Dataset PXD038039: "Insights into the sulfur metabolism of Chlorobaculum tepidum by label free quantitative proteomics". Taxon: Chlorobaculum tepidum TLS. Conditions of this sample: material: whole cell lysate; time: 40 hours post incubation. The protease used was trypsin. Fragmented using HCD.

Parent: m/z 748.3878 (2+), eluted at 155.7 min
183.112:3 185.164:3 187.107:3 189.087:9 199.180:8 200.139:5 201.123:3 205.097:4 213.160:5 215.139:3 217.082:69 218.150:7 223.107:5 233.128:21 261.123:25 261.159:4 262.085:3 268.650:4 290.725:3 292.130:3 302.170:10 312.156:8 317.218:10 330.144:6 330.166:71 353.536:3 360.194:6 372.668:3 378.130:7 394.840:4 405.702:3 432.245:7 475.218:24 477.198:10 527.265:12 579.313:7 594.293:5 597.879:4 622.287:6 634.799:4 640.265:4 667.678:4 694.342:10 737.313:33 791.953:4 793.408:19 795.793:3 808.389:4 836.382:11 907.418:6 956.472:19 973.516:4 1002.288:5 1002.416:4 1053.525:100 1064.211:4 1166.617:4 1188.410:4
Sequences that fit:
1. TDLLPYVDFDVAK [99%]
Mods: none; Formula: C70H106N14O22; Calculated mass: 1494.7606 Da; Mass error: +0.3 ppm; Matched intensity: 78%; Bond coverage: 10 of 12; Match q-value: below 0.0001; Neutral mass: 1494.761 Da
Peak annotations:
189.087 → a2
200.139 → y2-H2O
201.123 → y2-NH3
217.082 → b2
218.150 → y2
233.128 → internal PY-CO
261.123 → internal PY
302.170 → a3
312.156 → b3-H2O
317.218 → y3
330.166 → b3
360.194 → internal PYV
378.130 → internal DFD
432.245 → y4
475.218 → internal PYVD
477.198 → internal VDFD
527.265 → y9 2+
579.313 → y5
622.287 → internal PYVDF
694.342 → y6
737.313 → internal PYVDFD
793.408 → y7
956.472 → y8
1053.525 → y9
1166.617 → y10